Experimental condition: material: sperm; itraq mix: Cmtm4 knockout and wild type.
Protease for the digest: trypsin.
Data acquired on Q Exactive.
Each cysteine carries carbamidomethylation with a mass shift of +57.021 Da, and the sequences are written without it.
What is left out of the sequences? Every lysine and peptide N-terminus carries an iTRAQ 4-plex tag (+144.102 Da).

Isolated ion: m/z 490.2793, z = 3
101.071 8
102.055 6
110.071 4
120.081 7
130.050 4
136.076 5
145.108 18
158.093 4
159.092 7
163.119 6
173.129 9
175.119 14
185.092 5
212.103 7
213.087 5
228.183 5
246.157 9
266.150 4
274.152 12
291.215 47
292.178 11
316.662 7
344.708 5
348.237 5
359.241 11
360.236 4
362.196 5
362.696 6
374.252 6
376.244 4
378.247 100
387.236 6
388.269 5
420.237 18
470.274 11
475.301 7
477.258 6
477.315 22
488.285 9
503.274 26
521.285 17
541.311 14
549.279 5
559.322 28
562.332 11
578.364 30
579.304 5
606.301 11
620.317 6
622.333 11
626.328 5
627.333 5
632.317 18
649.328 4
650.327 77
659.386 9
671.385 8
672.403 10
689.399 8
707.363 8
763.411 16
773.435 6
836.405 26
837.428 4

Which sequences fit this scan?
FQTEIQTVSK, probability 99%

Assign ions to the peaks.
101.071	imm Q
102.055	imm E
120.081	imm F
145.108	tag ion
291.215	y1
292.178	b1
344.708	y5-H2O 2+
360.236	y2-H2O
378.247	y2
420.237	b2
477.315	y3
503.274	b3-H2O
521.285	b3
578.364	y4
622.333	a4
632.317	b4-H2O
650.327	b4
689.399	y5-NH3
763.411	b5

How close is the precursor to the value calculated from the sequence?
Referenced to the computed m/z of 490.2798, the error is -1.1 ppm.

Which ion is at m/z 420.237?
m/z 420.237 represents b2, namely the first 2 residues (FQ), charge 1+.